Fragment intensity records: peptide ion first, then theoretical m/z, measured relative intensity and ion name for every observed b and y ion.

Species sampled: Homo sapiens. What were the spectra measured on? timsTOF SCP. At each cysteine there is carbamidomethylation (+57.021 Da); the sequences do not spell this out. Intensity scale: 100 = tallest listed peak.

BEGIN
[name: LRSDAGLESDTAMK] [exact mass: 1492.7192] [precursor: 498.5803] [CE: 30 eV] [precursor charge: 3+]
ProductMz & Intensity & Annotation \\
270.192 & 23 & b2 \\
278.153 & 28 & y2 \\
349.190 & 50 & y3 \\
450.238 & 18 & y4 \\
472.251 & 60 & b4 \\
543.289 & 18 & b5 \\
565.265 & 24 & y5 \\
600.310 & 100 & b6 \\
652.297 & 37 & y6 \\
713.394 & 16 & b7 \\
781.340 & 8 & y7 \\
842.437 & 27 & b8 \\
894.424 & 21 & y8 \\
951.445 & 18 & y9 \\
END

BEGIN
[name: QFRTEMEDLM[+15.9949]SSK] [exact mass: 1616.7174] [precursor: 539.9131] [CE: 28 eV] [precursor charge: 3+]
ProductMz & Intensity & Annotation \\
321.177 & 94 & y3 \\
331.666 & 84 & b5^2+ \\
432.235 & 36 & b3 \\
468.212 & 32 & y4 \\
519.221 & 92 & b8^2+ \\
581.296 & 64 & y5 \\
662.326 & 52 & b5 \\
696.323 & 50 & y6 \\
745.337 & 63 & y12^2+ \\
793.366 & 6 & b6 \\
825.366 & 100 & y7 \\
END

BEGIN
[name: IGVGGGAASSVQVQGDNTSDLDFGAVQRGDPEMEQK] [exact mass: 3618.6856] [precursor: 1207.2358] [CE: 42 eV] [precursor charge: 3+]
ProductMz & Intensity & Annotation \\
384.224 & 79 & b5 \\
512.283 & 64 & b7 \\
583.320 & 43 & b8 \\
658.817 & 99 & y11^2+ \\
670.352 & 69 & b9 \\
761.350 & 32 & y6 \\
856.452 & 48 & b11 \\
1205.035 & 100 & y22^2+ \\
1211.638 & 89 & b14 \\
END

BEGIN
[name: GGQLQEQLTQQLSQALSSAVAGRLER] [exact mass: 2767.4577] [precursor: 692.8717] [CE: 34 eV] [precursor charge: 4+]
ProductMz & Intensity & Annotation \\
243.109 & 45 & b3 \\
356.193 & 39 & b4 \\
417.246 & 35 & y3 \\
484.251 & 75 & b5 \\
523.291 & 56 & y10^2+ \\
579.833 & 35 & y11^2+ \\
613.294 & 47 & b6 \\
615.352 & 100 & y12^2+ \\
630.368 & 44 & y5 \\
679.381 & 51 & y13^2+ \\
722.897 & 37 & y14^2+ \\
741.353 & 27 & b7 \\
779.439 & 31 & y15^2+ \\
843.468 & 61 & y16^2+ \\
854.437 & 33 & b8 \\
958.021 & 34 & y18^2+ \\
1014.563 & 34 & y19^2+ \\
1211.601 & 19 & b11 \\
END

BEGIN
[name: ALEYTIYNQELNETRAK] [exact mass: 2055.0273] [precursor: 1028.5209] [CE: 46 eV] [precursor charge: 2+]
ProductMz & Intensity & Annotation \\
314.171 & 83 & b3 \\
475.299 & 100 & y4 \\
477.234 & 89 & b4 \\
691.366 & 67 & b6 \\
831.468 & 70 & y7 \\
854.429 & 32 & b7 \\
960.511 & 54 & y8 \\
1088.569 & 50 & y9 \\
1579.807 & 8 & y13 \\
END

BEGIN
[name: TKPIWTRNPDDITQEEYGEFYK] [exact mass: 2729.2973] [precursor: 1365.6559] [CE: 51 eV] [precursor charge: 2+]
ProductMz & Intensity & Annotation \\
457.245 & 64 & y3 \\
643.309 & 100 & y5 \\
935.415 & 75 & y7 \\
1209.637 & 52 & b10 \\
1324.664 & 100 & b11 \\
END

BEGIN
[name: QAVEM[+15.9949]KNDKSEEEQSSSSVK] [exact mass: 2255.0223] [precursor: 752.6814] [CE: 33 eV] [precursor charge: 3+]
ProductMz & Intensity & Annotation \\
420.245 & 60 & y4 \\
428.214 & 90 & b4 \\
530.758 & 83 & b9^2+ \\
574.274 & 68 & b10^2+ \\
594.309 & 57 & y6 \\
703.317 & 85 & b12^2+ \\
722.368 & 100 & y7 \\
777.350 & 85 & y14^2+ \\
831.867 & 31 & b14^2+ \\
851.411 & 54 & y8 \\
914.915 & 61 & y16^2+ \\
979.436 & 96 & y17^2+ \\
980.453 & 31 & y9 \\
END

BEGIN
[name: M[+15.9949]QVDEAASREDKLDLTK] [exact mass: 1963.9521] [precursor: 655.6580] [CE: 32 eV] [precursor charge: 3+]
ProductMz & Intensity & Annotation \\
276.101 & 28 & b2 \\
375.170 & 37 & b3 \\
673.867 & 69 & y12^2+ \\
690.276 & 27 & b6 \\
738.389 & 40 & y13^2+ \\
795.902 & 42 & y14^2+ \\
845.436 & 100 & y15^2+ \\
859.407 & 48 & b15^2+ \\
909.466 & 62 & y16^2+ \\
END

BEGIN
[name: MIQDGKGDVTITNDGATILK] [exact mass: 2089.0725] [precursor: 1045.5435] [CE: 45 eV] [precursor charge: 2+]
ProductMz & Intensity & Annotation \\
260.197 & 73 & y2 \\
373.281 & 100 & y3 \\
488.217 & 80 & b4 \\
602.387 & 65 & y6 \\
673.334 & 95 & b6 \\
717.414 & 67 & y7 \\
730.355 & 57 & b7 \\
932.505 & 50 & y9 \\
944.451 & 66 & b9 \\
1045.498 & 41 & b10 \\
1045.589 & 21 & y10 \\
1158.582 & 27 & b11 \\
1417.753 & 30 & y14 \\
END

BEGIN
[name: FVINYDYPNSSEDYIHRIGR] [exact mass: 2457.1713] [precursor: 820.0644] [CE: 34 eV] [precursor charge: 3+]
ProductMz & Intensity & Annotation \\
247.144 & 58 & b2 \\
345.224 & 77 & y3 \\
457.770 & 100 & y7^2+ \\
637.334 & 85 & b5 \\
772.384 & 9 & y13^2+ \\
911.429 & 83 & y15^2+ \\
992.961 & 88 & y16^2+ \\
1106.525 & 58 & y18^2+ \\
END

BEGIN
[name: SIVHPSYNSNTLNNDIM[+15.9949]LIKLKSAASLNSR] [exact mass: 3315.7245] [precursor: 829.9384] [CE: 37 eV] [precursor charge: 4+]
ProductMz & Intensity & Annotation \\
376.194 & 38 & y3 \\
392.703 & 56 & b7^2+ \\
437.251 & 57 & b4 \\
493.241 & 100 & b9^2+ \\
550.262 & 68 & b10^2+ \\
600.786 & 76 & b11^2+ \\
647.347 & 29 & y6 \\
714.349 & 45 & b13^2+ \\
718.384 & 44 & y7 \\
774.451 & 28 & y14^2+ \\
784.399 & 18 & b7 \\
805.416 & 46 & y8 \\
830.993 & 41 & y15^2+ \\
888.506 & 83 & y16^2+ \\
898.442 & 27 & b8 \\
933.511 & 27 & y9 \\
985.474 & 32 & b9 \\
1002.549 & 27 & y18^2+ \\
1046.595 & 21 & y10 \\
1099.517 & 40 & b10 \\
1109.615 & 54 & y20^2+ \\
1174.690 & 40 & y11 \\
1313.648 & 39 & b12 \\
END

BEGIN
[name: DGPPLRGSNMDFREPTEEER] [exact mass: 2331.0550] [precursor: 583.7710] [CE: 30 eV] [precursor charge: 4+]
ProductMz & Intensity & Annotation \\
304.162 & 28 & y2 \\
380.677 & 15 & y6^2+ \\
433.204 & 47 & y3 \\
513.245 & 17 & b10^2+ \\
523.249 & 29 & y8^2+ \\
562.247 & 31 & y4 \\
596.783 & 100 & y9^2+ \\
654.297 & 76 & y10^2+ \\
719.817 & 3 & y11^2+ \\
722.344 & 49 & b13^2+ \\
760.347 & 23 & y6 \\
848.865 & 47 & y14^2+ \\
885.915 & 45 & b16^2+ \\
889.390 & 7 & y7 \\
894.443 & 31 & b9 \\
END